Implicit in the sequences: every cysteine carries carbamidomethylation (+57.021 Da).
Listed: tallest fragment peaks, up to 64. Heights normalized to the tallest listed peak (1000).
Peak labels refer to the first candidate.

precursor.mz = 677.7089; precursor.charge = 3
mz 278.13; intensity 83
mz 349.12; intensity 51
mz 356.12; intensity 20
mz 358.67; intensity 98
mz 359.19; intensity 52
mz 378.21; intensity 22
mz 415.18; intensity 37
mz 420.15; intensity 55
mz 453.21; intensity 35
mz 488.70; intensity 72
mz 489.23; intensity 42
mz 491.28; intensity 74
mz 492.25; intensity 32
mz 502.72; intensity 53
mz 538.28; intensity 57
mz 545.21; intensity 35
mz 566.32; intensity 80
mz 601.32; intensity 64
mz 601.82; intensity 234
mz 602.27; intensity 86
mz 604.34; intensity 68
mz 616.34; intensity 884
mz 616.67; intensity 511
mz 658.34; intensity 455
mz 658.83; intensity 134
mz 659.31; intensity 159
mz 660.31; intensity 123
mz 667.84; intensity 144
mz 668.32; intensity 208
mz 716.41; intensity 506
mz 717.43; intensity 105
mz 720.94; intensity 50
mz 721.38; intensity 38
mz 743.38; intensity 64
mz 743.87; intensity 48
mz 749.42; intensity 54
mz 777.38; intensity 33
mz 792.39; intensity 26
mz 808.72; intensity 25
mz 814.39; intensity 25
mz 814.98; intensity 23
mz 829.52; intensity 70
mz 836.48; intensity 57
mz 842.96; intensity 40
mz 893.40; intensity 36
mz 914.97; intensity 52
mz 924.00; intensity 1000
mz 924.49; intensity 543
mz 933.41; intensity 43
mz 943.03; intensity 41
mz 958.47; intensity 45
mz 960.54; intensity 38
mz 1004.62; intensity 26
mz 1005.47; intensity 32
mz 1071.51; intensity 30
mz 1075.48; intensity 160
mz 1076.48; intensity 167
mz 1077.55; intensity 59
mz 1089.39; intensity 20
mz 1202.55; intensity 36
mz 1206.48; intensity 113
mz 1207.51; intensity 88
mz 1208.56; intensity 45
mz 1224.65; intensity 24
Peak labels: 491.28: y5+ | 716.41: y7+ +PQ | 358.67: y7++ | 829.52: y8+ +I | 958.47: y9+ +E | 1071.51: y10+ +I | 924.00: y17++ | 616.34: y17+++ | 960.54: b9+ | 1202.55: b11+ +IE | 601.82: b11++ | 658.34: b12++ +I | 842.96: b16++ | 943.03: b18++ +SI | 601.32: y6-H2O+ | 492.25: y5+ M+1 | 717.43: y7+ M+1
Proposed peptides: {"ALPDDIHVVIEIPQGSSIK": "good"}
Mods: none; Formula: C91H151N23O29; Theoretical neutral mass: 2030.1048 Da; Precursor mass error: +0.0 ppm; Bonds covered: 8 of 18; Protein match: Inorganic pyrophosphatase (ppa, A0A1E7YYR4); Protein positions: 11-29; Organism: Acidithiobacillus caldus

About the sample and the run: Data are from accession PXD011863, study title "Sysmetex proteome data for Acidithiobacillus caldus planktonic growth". Derived from Acidithiobacillus caldus. Experimental condition: material: planktonic cells. Digestion was done with trypsin. The instrument in this experiment was LTQ Orbitrap Elite. Fragment masses are of low resolution, good to about 0.5 m/z.